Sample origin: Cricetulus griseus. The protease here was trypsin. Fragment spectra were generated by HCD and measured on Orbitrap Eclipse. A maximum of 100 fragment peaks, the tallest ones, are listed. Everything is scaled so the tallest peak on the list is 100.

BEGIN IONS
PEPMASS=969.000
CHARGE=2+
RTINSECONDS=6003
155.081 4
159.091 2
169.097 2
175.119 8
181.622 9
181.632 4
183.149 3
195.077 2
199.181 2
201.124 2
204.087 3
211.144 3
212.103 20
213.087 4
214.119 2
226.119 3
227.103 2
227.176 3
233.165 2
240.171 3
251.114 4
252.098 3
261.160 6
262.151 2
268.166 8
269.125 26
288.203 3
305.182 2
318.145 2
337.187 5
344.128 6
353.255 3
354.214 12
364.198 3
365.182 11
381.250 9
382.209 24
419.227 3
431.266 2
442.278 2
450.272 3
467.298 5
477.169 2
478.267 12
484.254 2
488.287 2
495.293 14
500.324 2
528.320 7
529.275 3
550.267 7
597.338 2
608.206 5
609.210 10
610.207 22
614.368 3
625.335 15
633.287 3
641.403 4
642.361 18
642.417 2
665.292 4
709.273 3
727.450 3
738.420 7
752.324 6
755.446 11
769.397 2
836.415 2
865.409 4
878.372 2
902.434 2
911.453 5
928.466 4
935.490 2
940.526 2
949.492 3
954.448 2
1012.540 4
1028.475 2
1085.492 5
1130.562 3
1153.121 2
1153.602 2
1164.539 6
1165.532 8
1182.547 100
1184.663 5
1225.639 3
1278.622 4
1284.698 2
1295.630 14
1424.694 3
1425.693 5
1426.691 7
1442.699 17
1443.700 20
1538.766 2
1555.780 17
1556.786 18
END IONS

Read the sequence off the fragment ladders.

The precursor at m/z 969.000 with charge 2+ has a neutral mass of 1935.985 Da.

y fragments, read from the C-terminus, starting with one water and one proton (19.018):
y(n) 305.182: +286.164 = an unread stretch
y(n) 419.227: +114.045 = N
y(n) 550.267: +131.040 = M
y(n) 665.292: +115.025 = D
y(n) 752.324: +87.032 = S
y(n) 865.409: +113.085 = L/I
y(n) 1028.475: +163.066 = Y
y(n) 1085.492: +57.017 = G
y(n) 1182.547: +97.055 = P
y(n) 1295.630: +113.083 = L/I
y(n) 1442.699: +147.069 = F
y(n) 1555.780: +113.081 = L/I
From the last y ion to the whole peptide (MH+): 381.21 = an unread stretch

Start at 1.007 (a proton) and follow the b series from the N-terminus:
b2 212.103: +211.096 = a mass that would fit N + P
b3 269.125: +57.022 = G
b4 382.209: +113.084 = L/I
b5 495.293: +113.084 = L/I
b6 642.361: +147.068 = F
b7 755.446: +113.085 = L/I

That gives [211.096 Da]GLLFLPGYLSDMN[286.164 Da]; these steps do not settle the rest. Mass does not tell L from I, so L stands for either.

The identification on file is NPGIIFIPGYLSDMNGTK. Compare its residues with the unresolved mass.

Gap 211.096 -> NP (211.096)
Gap 286.164 -> GTK (286.164)
Peptide mass: 1935.976 Da (calculated).

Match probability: 99%
Assignments: y11 (1182.547); b3 (269.125); b4 (382.209); y13 13C (1443.700); b2 (212.103); b6 (642.361); y14 13C (1556.786); y13 (1442.699); y14 (1555.780); b6-NH3 (625.335); b5 (495.293); y12 (1295.630); a4 (354.214); b5-NH3 (478.267); b4-NH3 (365.182); b7 (755.446); PGII internal (381.250); y11-H2O 13C (1165.532); PGI internal (268.166); b7-NH3 (738.420); PGIIF internal (528.320); y5 (550.267); y11-H2O (1164.539); y7 (752.324); IF internal (261.160); y10 (1085.492); a5 (467.298); y8 (865.409); PG internal (155.081); b3-H2O (251.114); y6 (665.292); PGIIFI internal (641.403); II internal (227.176); a6 (614.368); b3-NH3 (252.098); PGYLSD internal (633.287); a7 (727.450); IP-CO internal (183.149); y4 (419.227); y13-H2O (1424.694); b4-H2O (364.198); IP internal (211.144); y14-NH3 (1538.766); b2-NH3 (195.077); IF-CO internal (233.165); y14-H2O^2 (769.397); PGY internal (318.145); LS internal (201.124); y3 (305.182); y9 (1028.475); II-CO internal (199.181); GIIF internal (431.266)